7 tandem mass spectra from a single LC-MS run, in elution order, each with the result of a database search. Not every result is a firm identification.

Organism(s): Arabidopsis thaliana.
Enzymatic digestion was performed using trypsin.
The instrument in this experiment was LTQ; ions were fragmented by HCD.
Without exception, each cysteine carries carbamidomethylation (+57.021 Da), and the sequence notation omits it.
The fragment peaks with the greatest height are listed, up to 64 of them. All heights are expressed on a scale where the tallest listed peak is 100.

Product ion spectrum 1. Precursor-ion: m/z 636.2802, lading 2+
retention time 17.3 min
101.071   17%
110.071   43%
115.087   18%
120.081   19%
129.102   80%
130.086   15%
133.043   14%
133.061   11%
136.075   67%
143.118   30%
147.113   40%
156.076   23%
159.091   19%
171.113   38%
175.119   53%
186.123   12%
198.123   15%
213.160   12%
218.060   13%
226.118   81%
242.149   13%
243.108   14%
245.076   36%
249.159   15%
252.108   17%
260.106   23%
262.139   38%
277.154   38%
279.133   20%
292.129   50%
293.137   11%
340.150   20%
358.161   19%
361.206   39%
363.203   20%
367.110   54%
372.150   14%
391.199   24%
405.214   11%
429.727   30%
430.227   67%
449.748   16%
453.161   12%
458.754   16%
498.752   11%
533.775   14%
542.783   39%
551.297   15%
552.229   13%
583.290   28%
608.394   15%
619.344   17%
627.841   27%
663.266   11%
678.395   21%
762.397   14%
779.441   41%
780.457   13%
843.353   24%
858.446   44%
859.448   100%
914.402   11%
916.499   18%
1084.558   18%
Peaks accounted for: y1 at 156.076 | y2 at 293.137 | y3 at 453.161 | y4 at 552.229 | y6 at 843.353 | y7 at 914.402 | b2 at 245.076 | b3 at 358.161 | y5-NH3 at 663.266 | b3-H2O at 340.150 | imm Q at 101.071 | imm H at 110.071 | imm C(cam) at 133.043 | imm Y at 136.075
Likeliest peptide: EDLAYQVCHH
Assignment confidence: probable, 85%
Could also be: nothing close
Elemental formula: C54H78N16O18S
Neutral mass: 1270.546 Da
Order taken from the database: E1-D2, Y5-Q6

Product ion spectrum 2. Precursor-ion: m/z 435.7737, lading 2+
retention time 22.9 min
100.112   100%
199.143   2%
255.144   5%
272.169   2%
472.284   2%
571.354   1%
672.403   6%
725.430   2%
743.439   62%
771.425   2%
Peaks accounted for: y2 at 272.169 | y4 at 472.284 | y6 at 672.403 | b2 at 199.143 | y2-NH3 at 255.144
Likeliest peptide: VVSLSIPR
Assignment confidence: likely, 80%
Could also be: nothing close
Neutral mass: 869.533 Da

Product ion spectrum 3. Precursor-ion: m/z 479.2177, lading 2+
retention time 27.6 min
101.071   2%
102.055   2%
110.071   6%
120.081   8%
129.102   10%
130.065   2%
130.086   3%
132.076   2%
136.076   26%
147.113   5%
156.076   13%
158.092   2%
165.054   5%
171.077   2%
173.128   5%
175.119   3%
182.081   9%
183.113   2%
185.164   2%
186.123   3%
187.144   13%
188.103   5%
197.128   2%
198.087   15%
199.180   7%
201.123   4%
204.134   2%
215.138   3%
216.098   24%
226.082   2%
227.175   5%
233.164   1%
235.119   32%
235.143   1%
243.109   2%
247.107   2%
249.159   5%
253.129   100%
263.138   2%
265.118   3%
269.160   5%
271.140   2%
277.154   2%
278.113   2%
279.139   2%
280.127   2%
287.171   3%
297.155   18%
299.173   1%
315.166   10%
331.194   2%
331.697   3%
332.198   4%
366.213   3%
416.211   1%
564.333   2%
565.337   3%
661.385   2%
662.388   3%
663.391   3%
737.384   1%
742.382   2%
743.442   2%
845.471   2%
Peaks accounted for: no ion series assigned
Likeliest peptide: none found
Neutral mass: 956.421 Da

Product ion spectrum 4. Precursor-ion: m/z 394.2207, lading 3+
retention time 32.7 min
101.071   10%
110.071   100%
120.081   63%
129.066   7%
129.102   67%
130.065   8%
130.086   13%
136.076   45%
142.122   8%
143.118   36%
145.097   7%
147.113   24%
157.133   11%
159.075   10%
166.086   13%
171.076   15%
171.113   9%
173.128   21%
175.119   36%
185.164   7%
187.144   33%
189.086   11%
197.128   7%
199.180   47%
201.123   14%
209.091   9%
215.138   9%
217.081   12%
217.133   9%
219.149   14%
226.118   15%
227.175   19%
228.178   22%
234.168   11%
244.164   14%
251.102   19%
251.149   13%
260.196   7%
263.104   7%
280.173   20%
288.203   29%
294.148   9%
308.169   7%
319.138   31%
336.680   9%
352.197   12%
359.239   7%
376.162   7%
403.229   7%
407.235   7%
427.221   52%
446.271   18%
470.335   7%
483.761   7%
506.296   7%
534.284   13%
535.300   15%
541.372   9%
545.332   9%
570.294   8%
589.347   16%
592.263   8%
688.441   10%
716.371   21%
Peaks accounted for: y2 at 319.138 | y6 at 716.371 | y7^2 at 427.221 | y8^2 at 483.761 | y9^2 at 534.284 | b2 at 215.138 | b2-H2O at 197.128 | a2 at 187.144 | internal LHG at 308.169 | internal TLH at 352.197 | imm Q at 101.071 | imm H at 110.071 | imm Y at 136.076
Likeliest peptide: LTLHGLVQHY
Assignment confidence: confident, 99%
Could also be: nothing close
Elemental formula: C55H85N15O14
Neutral mass: 1179.640 Da
Order taken from the database: G5-Q8, H9-Y10

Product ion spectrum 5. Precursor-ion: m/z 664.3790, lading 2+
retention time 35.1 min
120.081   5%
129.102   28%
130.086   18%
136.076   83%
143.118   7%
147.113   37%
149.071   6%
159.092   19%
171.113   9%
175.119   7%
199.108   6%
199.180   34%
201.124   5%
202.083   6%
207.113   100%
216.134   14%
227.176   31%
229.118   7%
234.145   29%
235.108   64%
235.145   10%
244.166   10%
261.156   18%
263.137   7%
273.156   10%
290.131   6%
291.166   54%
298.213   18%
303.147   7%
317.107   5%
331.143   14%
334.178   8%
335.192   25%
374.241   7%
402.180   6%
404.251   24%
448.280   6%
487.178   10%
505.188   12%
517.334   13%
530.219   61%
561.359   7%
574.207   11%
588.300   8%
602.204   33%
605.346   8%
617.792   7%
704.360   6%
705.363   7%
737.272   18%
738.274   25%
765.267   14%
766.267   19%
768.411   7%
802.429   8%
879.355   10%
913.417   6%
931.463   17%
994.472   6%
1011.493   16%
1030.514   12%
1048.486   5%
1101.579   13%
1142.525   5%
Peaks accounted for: y1 at 147.113 | y2 at 244.166 | y5 at 588.300 | y7 at 802.429 | y10 at 1101.579 | b2 at 227.176 | b3 at 298.213 | y1-H2O at 129.102 | y1-NH3 at 130.086 | a2 at 199.180
Likeliest peptide: LLAVETLTENPK
Assignment confidence: confident, 99%
Could also be: nothing close
Elemental formula: C59H102N14O20
Neutral mass: 1326.743 Da
Order taken from the database: V4-E5, T6-L7, T8-N10

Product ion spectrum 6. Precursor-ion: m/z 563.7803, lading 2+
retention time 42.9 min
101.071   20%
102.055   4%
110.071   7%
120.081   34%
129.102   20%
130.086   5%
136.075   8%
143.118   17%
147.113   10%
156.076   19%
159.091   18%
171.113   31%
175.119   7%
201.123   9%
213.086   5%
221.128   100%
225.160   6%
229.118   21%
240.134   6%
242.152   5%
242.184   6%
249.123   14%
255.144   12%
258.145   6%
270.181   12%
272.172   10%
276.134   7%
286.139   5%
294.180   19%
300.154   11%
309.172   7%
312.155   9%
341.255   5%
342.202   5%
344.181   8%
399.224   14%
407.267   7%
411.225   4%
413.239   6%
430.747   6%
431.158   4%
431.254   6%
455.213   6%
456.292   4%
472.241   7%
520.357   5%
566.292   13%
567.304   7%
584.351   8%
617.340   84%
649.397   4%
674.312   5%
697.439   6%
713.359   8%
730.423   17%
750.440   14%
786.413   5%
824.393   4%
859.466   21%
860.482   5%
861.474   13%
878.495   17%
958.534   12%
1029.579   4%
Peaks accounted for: y1 at 156.076 | y2 at 255.144 | y5 at 566.292 | y6 at 713.359 | b3 at 286.139 | y7-NH3 at 824.393 | a3 at 258.145 | imm Q at 101.071 | imm H at 110.071 | imm F at 120.081
Likeliest peptide: DGIQFPDVVH
Assignment confidence: probable, 85%
Could also be: nothing close
Elemental formula: C51H75N13O16
Neutral mass: 1125.546 Da
Order taken from the database: D1-I3, P6-V8

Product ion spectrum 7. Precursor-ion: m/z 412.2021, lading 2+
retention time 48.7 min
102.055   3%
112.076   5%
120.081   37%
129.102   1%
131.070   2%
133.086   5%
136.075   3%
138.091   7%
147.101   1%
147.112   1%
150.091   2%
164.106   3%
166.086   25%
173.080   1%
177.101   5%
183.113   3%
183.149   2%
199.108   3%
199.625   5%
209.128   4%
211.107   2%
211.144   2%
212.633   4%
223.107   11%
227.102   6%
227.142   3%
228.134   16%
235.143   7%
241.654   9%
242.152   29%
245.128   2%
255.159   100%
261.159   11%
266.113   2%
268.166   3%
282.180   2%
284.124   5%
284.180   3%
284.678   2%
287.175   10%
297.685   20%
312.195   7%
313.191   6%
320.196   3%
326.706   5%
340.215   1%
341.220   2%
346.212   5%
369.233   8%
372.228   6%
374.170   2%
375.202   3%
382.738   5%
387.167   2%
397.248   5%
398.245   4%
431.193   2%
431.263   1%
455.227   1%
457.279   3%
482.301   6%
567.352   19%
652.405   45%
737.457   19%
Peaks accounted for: y1 at 166.086 | y2 at 223.107 | b2 at 228.134 | b3 at 375.202 | y4-H2O at 431.193 | b2-NH3 at 211.107 | b4-NH3 at 455.227 | imm E at 102.055 | imm F at 120.081
Likeliest peptide: LNFPEGF
Assignment confidence: unlikely, 35%
Could also be: nothing close
Neutral mass: 822.390 Da